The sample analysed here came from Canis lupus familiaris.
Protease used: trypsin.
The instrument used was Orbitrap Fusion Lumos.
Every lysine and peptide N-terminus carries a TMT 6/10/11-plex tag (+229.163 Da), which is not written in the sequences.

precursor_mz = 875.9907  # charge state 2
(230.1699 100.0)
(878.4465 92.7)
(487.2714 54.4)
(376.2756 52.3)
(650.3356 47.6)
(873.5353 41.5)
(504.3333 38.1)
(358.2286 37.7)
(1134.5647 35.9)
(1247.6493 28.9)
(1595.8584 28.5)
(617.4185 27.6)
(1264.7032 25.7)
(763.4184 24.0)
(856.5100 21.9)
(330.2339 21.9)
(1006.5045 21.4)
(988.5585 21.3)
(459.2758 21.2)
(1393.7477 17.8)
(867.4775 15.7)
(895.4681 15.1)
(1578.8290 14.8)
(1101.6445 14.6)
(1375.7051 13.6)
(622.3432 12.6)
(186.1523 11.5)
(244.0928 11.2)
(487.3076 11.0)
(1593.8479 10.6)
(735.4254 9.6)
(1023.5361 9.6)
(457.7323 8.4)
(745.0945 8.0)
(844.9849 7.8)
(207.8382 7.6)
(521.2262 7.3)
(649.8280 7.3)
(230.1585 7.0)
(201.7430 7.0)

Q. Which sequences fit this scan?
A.
1. QEYLDQQLQK (0.99)

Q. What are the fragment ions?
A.
- 230.1699: cleaved tag
- 244.0928: int. DQ
- 330.2339: a1
- 358.2286: b1
- 376.2756: y1
- 459.2758: a2
- 487.2714: b2
- 487.3076: y2-NH3
- 504.3333: y2
- 521.2262: int. EYLD
- 617.4185: y3
- 622.3432: a3
- 650.3356: b3
- 735.4254: a4
- 763.4184: b4
- 856.5100: y5-NH3
- 867.4775: parent-NH3^2+
- 873.5353: y5
- 878.4465: b5
- 988.5585: y6
- 1006.5045: b6
- 1101.6445: y7
- 1134.5647: b7
- 1247.6493: b8
- 1264.7032: y8
- 1375.7051: b9
- 1393.7477: y9